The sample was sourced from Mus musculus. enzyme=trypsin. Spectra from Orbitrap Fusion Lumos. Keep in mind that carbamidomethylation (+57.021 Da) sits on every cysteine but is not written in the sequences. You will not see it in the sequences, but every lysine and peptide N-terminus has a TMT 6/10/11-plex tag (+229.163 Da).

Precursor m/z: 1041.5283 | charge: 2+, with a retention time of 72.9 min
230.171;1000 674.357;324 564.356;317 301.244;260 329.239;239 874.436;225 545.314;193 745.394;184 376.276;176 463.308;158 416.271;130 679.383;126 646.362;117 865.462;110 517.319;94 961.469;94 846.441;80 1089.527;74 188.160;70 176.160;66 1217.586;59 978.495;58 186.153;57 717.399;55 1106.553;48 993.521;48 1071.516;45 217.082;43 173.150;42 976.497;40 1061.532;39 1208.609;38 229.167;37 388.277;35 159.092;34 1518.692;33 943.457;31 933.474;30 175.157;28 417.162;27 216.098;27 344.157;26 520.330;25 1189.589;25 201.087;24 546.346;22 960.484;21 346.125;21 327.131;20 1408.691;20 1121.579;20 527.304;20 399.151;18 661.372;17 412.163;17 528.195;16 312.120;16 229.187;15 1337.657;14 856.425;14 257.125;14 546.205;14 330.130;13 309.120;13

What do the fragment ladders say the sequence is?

Precursor m/z 1041.5283 at 2+ works out to 2081.042 Da neutral mass.

Series: y; read from: C-terminus; start: water plus a proton (19.018):
y1 376.276: +357.258 = K(+229.16)
y2 463.308: +87.032 = S
y3 564.356: +101.048 = T
y4 679.383: +115.027 = D
y5 865.462: +186.079 = W
y6 993.521: +128.059 = Q
y7 1121.579: +128.058 = Q
y8 1208.609: +87.030 = S
y9 1337.657: +129.048 = E
y10 1408.691: +71.034 = A
Gap between the last y ion and the whole peptide (MH+): 673.36 = residues left unassigned

b series read N-terminus first; origin at a proton (1.007):
b1 329.239: +328.232 = V with the terminal +229.16
b2 416.271: +87.032 = S
b3 545.314: +129.043 = E
b4 674.357: +129.043 = E
b5 745.394: +71.037 = A
b6 874.436: +129.042 = E
b7 961.469: +87.033 = S
b8 1089.527: +128.058 = Q
b9 1217.586: +128.059 = Q
b11 1518.692: +301.106 = perhaps D + W (order unknown)
MH+ less water exceeds the last b ion by 545.35, corresponding to residues left unassigned

The match is VSEEAESQQWDTSK (calculated mass 2081.032 Da).

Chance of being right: 0.99
Interpreted peaks: [(230.17, "intact tag"), (674.36, "b4"), (564.36, "y3"), (301.24, "a1"), (329.24, "b1"), (874.44, "b6"), (545.31, "b3"), (745.39, "b5"), (376.28, "y1"), (463.31, "y2"), (416.27, "b2"), (679.38, "y4"), (646.36, "a4"), (865.46, "y5"), (517.32, "a3"), (961.47, "b7"), (846.44, "a6"), (1089.53, "b8"), (1217.59, "b9"), (717.40, "a5"), (993.52, "y6"), (1071.52, "b8-H2O"), (217.08, "int(SE)"), (976.50, "y6-NH3"), (1061.53, "a8"), (1208.61, "y8"), (388.28, "a2"), (159.09, "immonium W"), (1518.69, "b11"), (943.46, "b7-H2O"), (933.47, "a7"), (417.16, "int(SEEA)"), (216.10, "int(SQ)"), (344.16, "int(SQQ)"), (1189.59, "a9"), (201.09, "int(EA)"), (546.35, "y3-H2O"), (346.13, "int(SEE)"), (1408.69, "y10"), (1121.58, "y7"), (527.30, "b3-H2O"), (661.37, "y4-H2O"), (312.12, "int(EEA-H2O)"), (1337.66, "y9"), (856.43, "b6-H2O"), (257.13, "int(QQ)"), (330.13, "int(EEA)")]